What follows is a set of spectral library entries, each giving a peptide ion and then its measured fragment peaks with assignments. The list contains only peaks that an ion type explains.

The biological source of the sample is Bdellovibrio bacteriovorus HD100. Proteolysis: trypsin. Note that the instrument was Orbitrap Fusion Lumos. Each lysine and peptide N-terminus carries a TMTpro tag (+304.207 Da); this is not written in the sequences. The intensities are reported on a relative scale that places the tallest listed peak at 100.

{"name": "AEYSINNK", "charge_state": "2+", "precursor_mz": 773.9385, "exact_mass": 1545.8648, "mass_to_charge": [679.404,755.387,505.293,868.472,376.251,565.363,451.319,765.426,305.213,879.519,982.515,668.356,1171.620,792.489,1042.586,1096.554,764.936,640.359,850.463,348.256,477.298,840.474,737.377,727.392,1154.589,662.380,954.523,380.145], "height": [100,85,75,58,56,53,51,49,48,47,43,43,32,31,29,25,24,22,20,19,16,14,13,10,9,9,6,4], "ion": ["y3","b4","b2","b5","b1","y2","y1","precursor-NH3^2+","whole tag","y5","b6","b3","y7","y4","y6","b7","precursor-H2O^2+","a3","b5-H2O","a1","a2","a5","b4-H2O","a4","y7-NH3","y3-NH3","a6","int. EYS"]}
Estimated probability: 0.99

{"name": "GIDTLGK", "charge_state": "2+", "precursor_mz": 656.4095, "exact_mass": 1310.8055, "mass_to_charge": [590.346,508.341,722.471,691.394,804.477,451.319,362.235,621.424,861.500,837.498,305.214,475.320,447.324,776.483,950.589,786.469,663.400,334.241], "height": [100,90,73,52,51,41,35,33,32,31,29,26,16,15,12,11,5,3], "ion": ["b3","y2","y4","b4","b5","y1","b1","y3","b6","y5","whole tag","b2","a2","a5","y6","b5-H2O","a4","a1"]}
Estimated probability: 0.99

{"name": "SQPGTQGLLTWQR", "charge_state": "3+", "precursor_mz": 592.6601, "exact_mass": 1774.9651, "mass_to_charge": [520.304,873.491,703.387,590.303,392.246,1001.551,489.255,502.294,492.310,984.525,674.375,175.119,816.470,238.118,288.133,960.506,775.424,286.150,757.414,303.177,305.214,1102.596,260.139,256.129,686.365,1159.624,1141.609,747.430], "height": [100,57,49,44,24,18,18,16,15,14,14,13,12,10,9,9,9,8,7,7,7,6,5,4,4,3,3,3], "ion": ["b2","y7","y5","y4","b1","y8","y3","b2-H2O","a2","y8-NH3","b4","y1","y6","int. PGT-H2O","int. TW","b7","b5","y2-NH3","b5-H2O","y2","whole tag","y9","int. TW-CO","int. PGT","y5-NH3","y10","y10-H2O","a5"]}
Estimated probability: 0.99